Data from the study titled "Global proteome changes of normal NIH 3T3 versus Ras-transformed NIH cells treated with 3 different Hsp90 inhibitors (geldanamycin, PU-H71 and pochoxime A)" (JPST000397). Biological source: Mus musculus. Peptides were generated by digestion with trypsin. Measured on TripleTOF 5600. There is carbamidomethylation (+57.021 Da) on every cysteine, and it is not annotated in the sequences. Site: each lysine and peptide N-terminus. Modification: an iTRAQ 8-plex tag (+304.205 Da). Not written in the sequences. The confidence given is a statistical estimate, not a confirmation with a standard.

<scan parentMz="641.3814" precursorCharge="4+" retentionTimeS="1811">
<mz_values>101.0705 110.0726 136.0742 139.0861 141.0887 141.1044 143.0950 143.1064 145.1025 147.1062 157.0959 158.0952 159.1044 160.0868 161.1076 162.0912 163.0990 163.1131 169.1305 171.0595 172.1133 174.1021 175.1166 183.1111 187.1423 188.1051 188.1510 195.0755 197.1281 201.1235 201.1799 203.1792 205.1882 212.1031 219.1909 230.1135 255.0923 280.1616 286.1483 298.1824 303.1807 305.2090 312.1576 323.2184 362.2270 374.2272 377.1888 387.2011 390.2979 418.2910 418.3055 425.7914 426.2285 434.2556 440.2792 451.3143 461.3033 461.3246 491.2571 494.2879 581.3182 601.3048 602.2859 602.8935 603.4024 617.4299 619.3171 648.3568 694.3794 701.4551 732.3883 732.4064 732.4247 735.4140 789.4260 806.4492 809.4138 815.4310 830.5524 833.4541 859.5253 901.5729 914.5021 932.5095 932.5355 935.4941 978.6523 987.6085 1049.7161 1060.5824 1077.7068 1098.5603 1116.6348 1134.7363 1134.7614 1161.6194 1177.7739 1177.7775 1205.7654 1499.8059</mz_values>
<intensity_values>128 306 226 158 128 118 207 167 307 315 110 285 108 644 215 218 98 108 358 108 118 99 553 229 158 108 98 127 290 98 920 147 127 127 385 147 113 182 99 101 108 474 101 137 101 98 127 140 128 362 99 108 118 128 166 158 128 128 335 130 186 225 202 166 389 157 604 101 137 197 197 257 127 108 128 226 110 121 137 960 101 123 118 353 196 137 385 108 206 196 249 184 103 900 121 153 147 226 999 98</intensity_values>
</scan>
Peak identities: 175.1166 [y1]; 303.1807 [y2]; 491.2571 [y4]; 619.3171 [y5]; 732.4064 [y6]; 833.4541 [y7]; 932.5095 [y8]; 1060.5824 [y9]; 1161.6194 [y10]; 581.3182 [y10++]; 418.2910 [b1]; 461.3246 [b3++]; 978.6523 [b4]; 1077.7068 [b5]; 1134.7363 [b6]; 1205.7654 [b7]; 603.4024 [b7++]; 701.4551 [b9++]; 158.0952 [y1-NH3]; 286.1483 [y2-NH3]; 387.2011 [y3-NH3]; 601.3048 [y5-H2O]; 602.2859 [y5-NH3]; 815.4310 [y7-H2O]; 914.5021 [y8-H2O]; 390.2979 [a1]; 101.0705 [Q immonium]
Rank 1: LKAGVGAPVTQVTLQSTQR 99%
PTMs: only the fixed ones | Chemical formula: C98[13C]14H196N32[15N]2O33 | Precursor mass error: -5.8 ppm | Explained intensity: 40% | From protein: Plectin (Plec, Q9QXS1) | Location: 640-658 | Species: Mus musculus